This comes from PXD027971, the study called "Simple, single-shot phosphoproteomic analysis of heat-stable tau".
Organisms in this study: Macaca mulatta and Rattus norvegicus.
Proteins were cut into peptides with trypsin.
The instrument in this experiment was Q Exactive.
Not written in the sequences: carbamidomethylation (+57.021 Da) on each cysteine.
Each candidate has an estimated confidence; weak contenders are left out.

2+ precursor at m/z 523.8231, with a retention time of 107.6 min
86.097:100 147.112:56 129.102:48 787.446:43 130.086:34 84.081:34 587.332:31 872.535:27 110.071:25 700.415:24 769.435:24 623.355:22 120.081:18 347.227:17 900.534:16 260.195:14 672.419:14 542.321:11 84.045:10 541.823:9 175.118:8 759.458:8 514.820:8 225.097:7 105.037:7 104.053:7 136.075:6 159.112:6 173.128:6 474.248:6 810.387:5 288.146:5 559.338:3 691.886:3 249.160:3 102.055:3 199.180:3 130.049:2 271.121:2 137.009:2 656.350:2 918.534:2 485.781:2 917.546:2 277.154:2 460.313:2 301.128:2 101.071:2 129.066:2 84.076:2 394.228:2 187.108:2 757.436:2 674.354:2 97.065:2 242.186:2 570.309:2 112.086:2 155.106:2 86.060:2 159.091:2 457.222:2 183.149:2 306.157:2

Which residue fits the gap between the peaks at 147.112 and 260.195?
Spacing 113.083 -> leucine or isoleucine (L/I), residue mass 113.084.

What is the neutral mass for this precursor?
Multiplying (m/z − 1.00728) by 2 gives a neutral mass of 1045.632 Da.

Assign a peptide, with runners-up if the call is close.
* MRSVLISLK: firm

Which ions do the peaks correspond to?
86.097  imm L/I
147.112  y1
129.102  y1-H2O
787.446  b7
130.086  y1-NH3
84.081  imm K-NH3
587.332  b5
872.535  a8
700.415  b6
769.435  b7-H2O
347.227  y3
900.534  b8
260.195  y2
672.419  a6
514.820  prec-H2O 2+
104.053  imm M
159.112  SV-CO internal
474.248  b4
288.146  b2
559.338  a5
271.121  b2-NH3
460.313  y4
394.228  b7 2+
187.108  SV internal
242.186  y2-H2O
570.309  b5-NH3
112.086  imm R-NH3
457.222  b4-NH3